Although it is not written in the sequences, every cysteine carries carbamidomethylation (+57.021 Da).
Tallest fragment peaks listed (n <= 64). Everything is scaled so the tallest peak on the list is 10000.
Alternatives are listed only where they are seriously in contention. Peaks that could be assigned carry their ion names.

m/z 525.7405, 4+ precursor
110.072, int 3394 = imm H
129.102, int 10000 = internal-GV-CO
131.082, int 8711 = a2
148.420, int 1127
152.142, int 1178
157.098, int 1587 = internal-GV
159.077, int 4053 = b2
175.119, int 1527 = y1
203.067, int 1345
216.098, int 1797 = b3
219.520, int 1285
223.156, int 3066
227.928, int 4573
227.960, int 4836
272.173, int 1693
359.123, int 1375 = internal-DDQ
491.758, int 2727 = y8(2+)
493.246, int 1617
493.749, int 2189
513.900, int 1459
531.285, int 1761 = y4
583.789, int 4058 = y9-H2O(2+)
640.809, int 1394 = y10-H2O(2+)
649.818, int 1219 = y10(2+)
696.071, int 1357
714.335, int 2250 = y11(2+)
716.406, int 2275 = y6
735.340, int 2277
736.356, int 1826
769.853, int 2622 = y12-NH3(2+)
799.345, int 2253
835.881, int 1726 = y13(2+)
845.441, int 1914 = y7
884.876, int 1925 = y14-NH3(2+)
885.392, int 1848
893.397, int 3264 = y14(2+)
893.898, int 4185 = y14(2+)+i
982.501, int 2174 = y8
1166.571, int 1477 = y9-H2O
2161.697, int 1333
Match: SAGVDDQENW(+15.99)HEGKENIR (prob. 0.75)
Measured neutral mass: 2098.933 Da

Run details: Organisms in this study: Mus musculus and Heterocephalus glaber. Recorded for this sample: extract: in-gel tryptic digest. Proteins were subjected to digestion with trypsin. The instrument in this experiment was Orbitrap Exploris 480; ions were fragmented by HCD.